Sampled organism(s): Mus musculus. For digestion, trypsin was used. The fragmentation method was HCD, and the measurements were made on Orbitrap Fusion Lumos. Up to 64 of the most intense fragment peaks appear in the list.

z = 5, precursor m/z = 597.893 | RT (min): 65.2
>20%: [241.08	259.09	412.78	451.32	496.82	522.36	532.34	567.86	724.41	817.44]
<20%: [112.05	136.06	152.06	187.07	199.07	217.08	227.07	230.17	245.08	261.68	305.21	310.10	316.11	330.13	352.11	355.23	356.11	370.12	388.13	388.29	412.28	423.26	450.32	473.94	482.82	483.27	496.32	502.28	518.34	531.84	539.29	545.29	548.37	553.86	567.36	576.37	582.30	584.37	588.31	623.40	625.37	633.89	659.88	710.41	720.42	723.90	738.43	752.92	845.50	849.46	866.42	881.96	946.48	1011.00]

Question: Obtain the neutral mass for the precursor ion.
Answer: Mass (neutral) 2984.429 Da, computed as (m/z − 1.00728) × 5.

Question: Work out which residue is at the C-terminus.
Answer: Lysine, symbol K.

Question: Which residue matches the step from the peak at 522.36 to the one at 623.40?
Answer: The spacing of 101.04 matches threonine (T), whose residue mass is 101.05.

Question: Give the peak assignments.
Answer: y1 +K[+304.2071] 451.32, y2 +A 522.36, y2²⁺ 261.68, y3 +T 623.40, y4 +D 738.43, b2²⁺ +[+304.2071]-SK[+304.2071] 412.78, b4²⁺ +PA 496.82, b5²⁺ +A 532.34, b6²⁺ +A 567.86, b7²⁺ +D 625.37, b11²⁺ 866.42, y4-H2O 720.42, y5-H2O 849.46, b8-H3PO4²⁺ 659.88, b9-H3PO4²⁺ 724.41, b10-H3PO4²⁺ 752.92, b11-H3PO4²⁺ 817.44, b12-H3PO4²⁺ 881.96, b13-H3PO4²⁺ 946.48, b14-H3PO4²⁺ 1011.00, int AD 187.07, int DT-H2O 199.07, int DT 217.08, int ED-H2O 227.07, int EE-H2O 241.08, int ED 245.08, int EE 259.09, int EGE 316.11, int EEE-H2O 370.12, int EEE 388.13, whole tag 305.21

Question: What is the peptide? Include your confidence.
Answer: [+304.2071]-SK[+304.2071]PAAADS[+79.9663]EGEEEEEDTAK[+304.2071], almost certain, 99%

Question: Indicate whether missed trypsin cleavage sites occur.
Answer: None.

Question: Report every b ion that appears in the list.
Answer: b2, b4, b5, b6, b7 and b11.